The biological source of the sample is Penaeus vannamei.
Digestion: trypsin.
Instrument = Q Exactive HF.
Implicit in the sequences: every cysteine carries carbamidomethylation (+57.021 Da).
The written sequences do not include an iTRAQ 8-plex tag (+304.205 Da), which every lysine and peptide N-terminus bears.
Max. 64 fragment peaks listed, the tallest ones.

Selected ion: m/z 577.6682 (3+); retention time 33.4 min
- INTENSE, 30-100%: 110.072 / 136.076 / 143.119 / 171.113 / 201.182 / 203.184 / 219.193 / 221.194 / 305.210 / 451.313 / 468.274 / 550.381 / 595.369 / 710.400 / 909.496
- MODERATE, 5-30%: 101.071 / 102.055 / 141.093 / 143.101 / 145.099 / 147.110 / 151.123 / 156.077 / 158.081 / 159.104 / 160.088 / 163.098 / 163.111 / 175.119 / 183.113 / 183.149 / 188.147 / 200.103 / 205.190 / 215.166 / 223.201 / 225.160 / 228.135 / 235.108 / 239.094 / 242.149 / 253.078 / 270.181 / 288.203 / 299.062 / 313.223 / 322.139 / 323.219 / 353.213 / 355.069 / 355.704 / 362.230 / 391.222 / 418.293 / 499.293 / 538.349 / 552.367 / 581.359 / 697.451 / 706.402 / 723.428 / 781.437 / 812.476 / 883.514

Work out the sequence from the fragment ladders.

Neutral precursor mass: 1729.983 Da, from m/z 577.6682 at charge 3+.

y series, C-terminal residue first, counted from water plus a proton (19.018):
y1 451.313: +432.295 = K(+304.21)
y2 538.349: +87.036 = S
y3 595.369: +57.020 = G
y4 723.428: +128.059 = Q
From the last y ion to the intact peptide (MH+): 1007.56 = a gap of unknown composition

With a proton (1.007) as the starting point, the b ladder from the N-terminus reads:
b1 468.274: +467.267 = Y with the terminal +304.21
b2 581.359: +113.085 = L/I
b3 710.400: +129.041 = E
b4 781.437: +71.037 = A
b5 909.496: +128.059 = Q

Joining the ladders at b 909.496 and y 723.428: 99.07 = V

The peptide matched here is YLEAQVQGSK; its mass is calculated as 1729.982 Da. Note that the steps do not separate L from I.

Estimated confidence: very high, 99%
What each peak is:
m/z 101.07: Q immonium
m/z 102.06: E immonium
m/z 136.08: Y immonium
m/z 305.21: intact tag
m/z 353.21: y4-H2O 2+
m/z 451.31: y1
m/z 468.27: b1
m/z 538.35: y2
m/z 581.36: b2
m/z 595.37: y3
m/z 706.40: y4-NH3
m/z 710.40: b3
m/z 723.43: y4
m/z 781.44: b4
m/z 909.50: b5